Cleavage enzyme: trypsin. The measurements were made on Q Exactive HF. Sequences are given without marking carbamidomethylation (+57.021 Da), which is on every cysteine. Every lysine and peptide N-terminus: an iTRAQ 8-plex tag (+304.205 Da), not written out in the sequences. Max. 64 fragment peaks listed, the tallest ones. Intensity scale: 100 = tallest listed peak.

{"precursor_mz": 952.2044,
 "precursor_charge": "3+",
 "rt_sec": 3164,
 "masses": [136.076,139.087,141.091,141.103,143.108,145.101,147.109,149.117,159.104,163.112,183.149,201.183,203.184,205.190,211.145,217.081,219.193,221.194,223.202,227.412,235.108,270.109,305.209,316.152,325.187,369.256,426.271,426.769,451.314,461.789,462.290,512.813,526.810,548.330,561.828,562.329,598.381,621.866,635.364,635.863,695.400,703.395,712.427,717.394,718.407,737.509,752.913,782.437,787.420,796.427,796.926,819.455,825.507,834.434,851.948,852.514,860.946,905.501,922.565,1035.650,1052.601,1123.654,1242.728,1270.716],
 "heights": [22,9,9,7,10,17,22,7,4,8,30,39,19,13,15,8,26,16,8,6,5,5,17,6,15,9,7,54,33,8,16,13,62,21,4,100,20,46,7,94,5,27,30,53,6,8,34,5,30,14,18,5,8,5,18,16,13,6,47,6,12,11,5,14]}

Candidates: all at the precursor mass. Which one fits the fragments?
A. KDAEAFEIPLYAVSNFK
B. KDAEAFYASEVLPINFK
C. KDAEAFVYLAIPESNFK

B fits best. Match counts for b and y ions: 13 for A, 21 for B and 13 for C.

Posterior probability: 99%
Marked peaks: 136.076 -> Y immonium, 183.149 -> internal-LP-28, 211.145 -> internal-LP, 217.081 -> internal-SE, 235.108 -> internal-YA, 305.209 -> tag ion, 325.187 -> internal-PIN, 369.256 -> b1^2, 426.769 -> b2^2, 451.314 -> y1, 461.789 -> y5^2, 462.290 -> b3^2, 526.810 -> b4^2, 562.329 -> b5^2, 598.381 -> y2, 635.863 -> b6^2, 695.400 -> y3-17, 712.427 -> y3, 717.394 -> b7^2, 737.509 -> b1, 752.913 -> b8^2, 787.420 -> b9-18^2, 796.427 -> b9^2, 796.926 -> b9^2 isotope, 825.507 -> y4, 851.948 -> b10-18^2, 860.946 -> b10^2, 922.565 -> y5, 1035.650 -> y6, 1052.601 -> b4, 1123.654 -> b5, 1242.728 -> a6, 1270.716 -> b6